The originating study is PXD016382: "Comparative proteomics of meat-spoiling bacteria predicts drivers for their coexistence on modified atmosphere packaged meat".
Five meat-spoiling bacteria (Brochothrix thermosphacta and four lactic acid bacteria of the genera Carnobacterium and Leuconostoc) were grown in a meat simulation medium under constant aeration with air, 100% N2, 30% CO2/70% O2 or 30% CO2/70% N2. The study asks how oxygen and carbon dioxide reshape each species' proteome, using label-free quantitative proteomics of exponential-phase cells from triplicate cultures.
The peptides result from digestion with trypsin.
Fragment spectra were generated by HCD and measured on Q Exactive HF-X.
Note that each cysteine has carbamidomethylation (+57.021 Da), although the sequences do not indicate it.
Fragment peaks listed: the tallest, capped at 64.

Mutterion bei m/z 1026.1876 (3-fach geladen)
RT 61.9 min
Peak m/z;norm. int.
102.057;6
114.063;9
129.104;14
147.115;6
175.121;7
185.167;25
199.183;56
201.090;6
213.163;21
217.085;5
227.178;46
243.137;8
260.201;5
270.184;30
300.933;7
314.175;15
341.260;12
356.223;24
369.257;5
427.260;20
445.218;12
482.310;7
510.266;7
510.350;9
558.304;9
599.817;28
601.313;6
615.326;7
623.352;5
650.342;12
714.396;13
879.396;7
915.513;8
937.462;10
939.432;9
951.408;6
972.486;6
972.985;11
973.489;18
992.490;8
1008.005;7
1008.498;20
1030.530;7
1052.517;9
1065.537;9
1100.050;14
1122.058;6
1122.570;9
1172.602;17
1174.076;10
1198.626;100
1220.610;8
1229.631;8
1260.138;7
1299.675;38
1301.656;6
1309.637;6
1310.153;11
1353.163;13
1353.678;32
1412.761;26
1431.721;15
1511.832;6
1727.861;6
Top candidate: ILEAMGVDYIDESEVLTPADEEFHLLK (0.99)
Modified residues: none | Chemical formula: C138H214N30O47S | Calculated monoisotopic mass: 3075.4998 Da | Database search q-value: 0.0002
Matched peaks: 102.057 is imm(E), 129.104 is y1-H2O, 147.115 is y1, 185.167 is int VL-CO, 199.183 is a2, 201.090 is int EA, 213.163 is int VL, 217.085 is int ES, 227.178 is b2, 243.137 is int LE, 260.201 is y2, 314.175 is int LEA, 356.223 is b3, 427.260 is b4, 445.218 is int LEAM, 510.350 is y4, 558.304 is b5, 599.817 is y10++, 615.326 is b6, 650.342 is y11++, 714.396 is b7, 915.513 is y7, 992.490 is b9, 1030.530 is y8, 1198.626 is y10, 1220.610 is b11, 1260.138 is y22++, 1299.675 is y11, 1412.761 is y12, 1511.832 is y13